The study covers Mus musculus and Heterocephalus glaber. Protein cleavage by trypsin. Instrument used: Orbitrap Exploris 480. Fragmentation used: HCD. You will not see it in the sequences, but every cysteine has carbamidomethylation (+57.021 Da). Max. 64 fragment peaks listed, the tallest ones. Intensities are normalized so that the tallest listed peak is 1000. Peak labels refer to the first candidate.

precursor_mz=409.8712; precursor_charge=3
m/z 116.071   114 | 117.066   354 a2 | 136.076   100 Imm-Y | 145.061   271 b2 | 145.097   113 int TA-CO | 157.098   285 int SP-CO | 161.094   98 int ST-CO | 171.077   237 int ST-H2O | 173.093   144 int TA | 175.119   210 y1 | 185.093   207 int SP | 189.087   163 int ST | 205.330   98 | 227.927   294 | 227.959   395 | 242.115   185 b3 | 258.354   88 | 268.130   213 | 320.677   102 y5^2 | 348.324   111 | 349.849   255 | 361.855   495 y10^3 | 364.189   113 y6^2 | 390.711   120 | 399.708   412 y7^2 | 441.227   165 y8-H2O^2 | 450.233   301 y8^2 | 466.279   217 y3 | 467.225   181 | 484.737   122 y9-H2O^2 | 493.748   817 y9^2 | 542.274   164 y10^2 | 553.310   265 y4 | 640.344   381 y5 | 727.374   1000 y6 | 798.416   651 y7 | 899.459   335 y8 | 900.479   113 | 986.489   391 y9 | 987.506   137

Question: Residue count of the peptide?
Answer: Peptide length = 12 residues.

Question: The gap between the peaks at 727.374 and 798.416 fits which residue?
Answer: The match is alanine (A): gap 71.042, residue mass 71.037.

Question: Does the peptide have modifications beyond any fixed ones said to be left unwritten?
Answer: No, none to report.

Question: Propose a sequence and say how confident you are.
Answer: GSPSTASSSYKR, firm